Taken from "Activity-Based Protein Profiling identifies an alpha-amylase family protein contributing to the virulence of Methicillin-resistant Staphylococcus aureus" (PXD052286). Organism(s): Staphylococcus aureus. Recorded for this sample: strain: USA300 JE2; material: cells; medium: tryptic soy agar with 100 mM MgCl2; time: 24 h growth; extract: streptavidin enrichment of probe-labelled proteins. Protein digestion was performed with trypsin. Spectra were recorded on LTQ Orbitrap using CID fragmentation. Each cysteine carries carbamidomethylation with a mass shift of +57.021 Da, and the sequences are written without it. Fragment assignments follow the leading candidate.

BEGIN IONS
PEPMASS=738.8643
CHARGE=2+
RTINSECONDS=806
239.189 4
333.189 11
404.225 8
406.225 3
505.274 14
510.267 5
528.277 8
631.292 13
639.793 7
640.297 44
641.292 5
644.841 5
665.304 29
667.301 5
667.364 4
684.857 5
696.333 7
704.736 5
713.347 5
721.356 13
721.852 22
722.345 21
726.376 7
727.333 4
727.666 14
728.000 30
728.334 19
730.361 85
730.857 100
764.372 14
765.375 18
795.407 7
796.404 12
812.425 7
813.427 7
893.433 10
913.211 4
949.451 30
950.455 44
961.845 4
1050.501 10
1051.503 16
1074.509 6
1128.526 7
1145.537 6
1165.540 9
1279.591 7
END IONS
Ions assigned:
- 333.19: y3 +GTR
- 404.23: y4 +A
- 505.27: y5 +T
- 665.30: y6 +C
- 764.37: y7 +V
- 949.45: y9 +GQ
- 1050.50: y10 +T
- 639.79: y12(2+) +NN
- 528.28: b5
- 812.43: b8 +GQV
- 510.27: b5-H2O
- 696.33: b7-NH3
- 795.41: b8-NH3
Best candidate: VVNNTGQVCTAGTR - very strong, 99%
Mods: only the fixed ones | Monoisotopic mass: 1475.7151 Da | Precursor error: -0.7 ppm | Protein: Putative aldehyde dehydrogenase (SAV2122, Q99SD6) | Precursor neutral mass: 1475.714 Da